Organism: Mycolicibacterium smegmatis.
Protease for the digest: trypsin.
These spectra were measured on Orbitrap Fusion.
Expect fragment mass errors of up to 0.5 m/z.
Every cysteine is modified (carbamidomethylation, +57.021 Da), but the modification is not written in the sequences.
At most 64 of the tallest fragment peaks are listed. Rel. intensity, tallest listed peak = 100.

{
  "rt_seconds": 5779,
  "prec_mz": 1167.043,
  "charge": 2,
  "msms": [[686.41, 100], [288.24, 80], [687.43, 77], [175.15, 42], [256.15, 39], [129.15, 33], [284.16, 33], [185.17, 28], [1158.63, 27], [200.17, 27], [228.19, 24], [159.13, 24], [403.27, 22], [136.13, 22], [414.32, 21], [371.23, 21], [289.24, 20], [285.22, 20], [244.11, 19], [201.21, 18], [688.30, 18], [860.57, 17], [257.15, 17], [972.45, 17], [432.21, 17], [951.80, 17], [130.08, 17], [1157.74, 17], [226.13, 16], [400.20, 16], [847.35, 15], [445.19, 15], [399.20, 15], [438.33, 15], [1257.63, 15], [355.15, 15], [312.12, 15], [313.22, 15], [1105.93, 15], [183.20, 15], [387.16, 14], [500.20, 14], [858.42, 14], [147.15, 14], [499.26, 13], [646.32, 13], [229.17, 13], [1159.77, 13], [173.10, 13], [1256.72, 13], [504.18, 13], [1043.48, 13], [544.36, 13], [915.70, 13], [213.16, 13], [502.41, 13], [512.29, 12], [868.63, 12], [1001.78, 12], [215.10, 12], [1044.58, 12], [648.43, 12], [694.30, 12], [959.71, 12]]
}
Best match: DSAGTPWSGAFVNANGDPSVDLR (very high)
Elemental formula: C100H149N29O36
Bond coverage: 9 of 22
Source protein: Catalase (MSMEI_6052, I7FUD1)
Order not shown by the fragments: D1-T5, P6-F11, V12-N13, G16-D17, P18-S19, L22-R23
Peaks accounted for: y6 at 686.41, y2 at 288.24, y1 or a2 at 175.15, b3-H2O at 256.15, b2-H2O at 185.17, immonium W at 159.13, y3 at 403.27, y9 at 972.45, b5 at 432.21, y8 at 858.42, y12 at 1256.72, y10 at 1043.48, y4 at 502.41